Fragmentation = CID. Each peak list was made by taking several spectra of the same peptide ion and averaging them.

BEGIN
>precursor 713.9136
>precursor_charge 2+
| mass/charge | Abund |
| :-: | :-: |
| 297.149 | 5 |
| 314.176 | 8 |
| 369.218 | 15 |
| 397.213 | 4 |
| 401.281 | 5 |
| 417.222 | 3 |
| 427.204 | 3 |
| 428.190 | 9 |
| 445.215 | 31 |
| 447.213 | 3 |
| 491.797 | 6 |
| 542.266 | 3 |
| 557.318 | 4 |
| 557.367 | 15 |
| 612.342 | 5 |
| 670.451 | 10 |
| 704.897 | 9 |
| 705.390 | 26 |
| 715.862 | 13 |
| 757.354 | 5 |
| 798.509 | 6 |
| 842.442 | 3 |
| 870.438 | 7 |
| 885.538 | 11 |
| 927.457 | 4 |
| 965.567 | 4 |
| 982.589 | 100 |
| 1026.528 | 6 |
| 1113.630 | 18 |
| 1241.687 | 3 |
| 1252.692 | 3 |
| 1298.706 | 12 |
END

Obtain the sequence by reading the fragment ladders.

Neutral precursor mass: 1425.813 Da, from m/z 713.9136 at charge 2+.

y series (read from the C-terminus; start 19.018, water plus a proton):
y 401.281: +382.263 = residues left unassigned
y 557.367: +156.086 = a gap that could be R, or G + V
y 670.451: +113.084 = L/I
y 798.509: +128.058 = Q
y 885.538: +87.029 = S
y 982.589: +97.051 = P
y 1113.630: +131.041 = M
y 1241.687: +128.057 = Q
y 1298.706: +57.019 = G
Whole peptide (MH+) minus the last y ion: 128.11 = K

Beginning at a proton (1.007), read the b ions from the N-terminus:
b 314.176: +313.169 = residues left unassigned
b 445.215: +131.039 = M
b 542.266: +97.051 = P
b 757.354: +215.088 = a gap that could be N + T, or Q + S
b 870.438: +113.084 = L/I
b 927.457: +57.019 = G
b 1026.528: +99.071 = V
b 1252.692: +226.164 = a mass that would fit L/I + L/I
Step from the final b ion to the whole peptide (MH+ - H2O): 156.12 = R

Sequence with mass gaps: KGQMPSQLGV{226.164}R. Read L as L or I.

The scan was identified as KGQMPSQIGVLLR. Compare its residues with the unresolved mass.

Gap 226.164 -> LL (226.168)
The whole peptide comes to 1425.813 Da, against 1425.813 measured.

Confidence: 0.99
Ion assignments:
ion	m/z
b3-17	297.149
b3	314.176
y3	401.281
a4	417.222
b4-18	427.204
b4-17	428.190
b4	445.215
y9^2	491.797
b5	542.266
y10^2	557.318
y5	557.367
y11-18^2	612.342
y6	670.451
p-18^2	704.897
p-17^2	705.390
b7	757.354
y7	798.509
a8	842.442
b8	870.438
y8	885.538
b9	927.457
y9-17	965.567
y9	982.589
b10	1026.528
y10	1113.630
y11	1241.687
b12	1252.692
y12	1298.706